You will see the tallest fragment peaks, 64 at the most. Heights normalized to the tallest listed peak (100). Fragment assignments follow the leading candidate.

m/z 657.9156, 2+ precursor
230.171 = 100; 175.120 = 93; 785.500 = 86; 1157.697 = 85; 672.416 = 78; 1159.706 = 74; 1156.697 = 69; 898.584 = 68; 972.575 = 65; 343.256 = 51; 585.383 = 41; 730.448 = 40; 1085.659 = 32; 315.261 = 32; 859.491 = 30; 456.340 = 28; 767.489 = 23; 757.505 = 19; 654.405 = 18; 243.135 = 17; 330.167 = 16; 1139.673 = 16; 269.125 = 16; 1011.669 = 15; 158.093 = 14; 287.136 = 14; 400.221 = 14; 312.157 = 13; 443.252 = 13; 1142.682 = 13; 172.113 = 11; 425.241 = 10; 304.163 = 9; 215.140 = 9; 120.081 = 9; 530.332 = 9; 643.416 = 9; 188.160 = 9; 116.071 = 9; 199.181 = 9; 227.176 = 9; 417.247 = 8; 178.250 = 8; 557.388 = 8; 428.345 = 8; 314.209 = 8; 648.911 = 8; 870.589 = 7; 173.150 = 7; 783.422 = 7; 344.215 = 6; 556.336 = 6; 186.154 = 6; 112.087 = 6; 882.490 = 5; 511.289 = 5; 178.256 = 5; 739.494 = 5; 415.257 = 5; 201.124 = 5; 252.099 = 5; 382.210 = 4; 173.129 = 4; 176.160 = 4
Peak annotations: y1 +R 175.120, y2 +E 304.163, y3 +L 417.247, y4 +L 530.332, y5 +L 643.416, y6 +S 730.448, y7 +E 859.491, y8 +I 972.575, b1 +(tmt)-L 343.256, b2 +I 456.340, b3 +E 585.383, b4 +S 672.416, b5 +L 785.500, b6 +L 898.584, b7 +L 1011.669, y1-NH3 158.093, y2-NH3 287.136, y3-NH3 400.221, b4-H2O 654.405, b5-H2O 767.489, a1 315.261, a2 428.345, a3 557.388, a5 757.505, a6 870.589, precursor-H2O^2+ 648.911, internal SL-CO 173.129, internal LL-CO 199.181, internal SL 201.124, internal IE-CO 215.140, internal LL 227.176, internal IE 243.135, internal IES-H2O 312.157, internal SLL 314.209, internal IES 330.167, internal IESL 443.252, Imm-R-NH3 112.087, cleaved tag 230.171
Suggested sequence: (tmt)-LIESLLLER
Conf.: very high, 99%
Modified residues: a TMT 6/10/11-plex tag on the N-terminus | Monoisotopic mass: 1313.8121 Da | Mass error: +3.4 ppm | Intensity explained: 70% | Bond coverage: 8 of 8 | Species: Desulfitobacterium hafniense

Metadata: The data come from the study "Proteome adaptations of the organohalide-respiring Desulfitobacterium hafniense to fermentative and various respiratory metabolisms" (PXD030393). Sample species: Desulfitobacterium hafniense DCB-2. The sample: strain: DCB-2; material: cells; extract: OFF-Gel peptide fraction; fraction: 02. Digestion: trypsin. Measured on Orbitrap Fusion Lumos (HCD).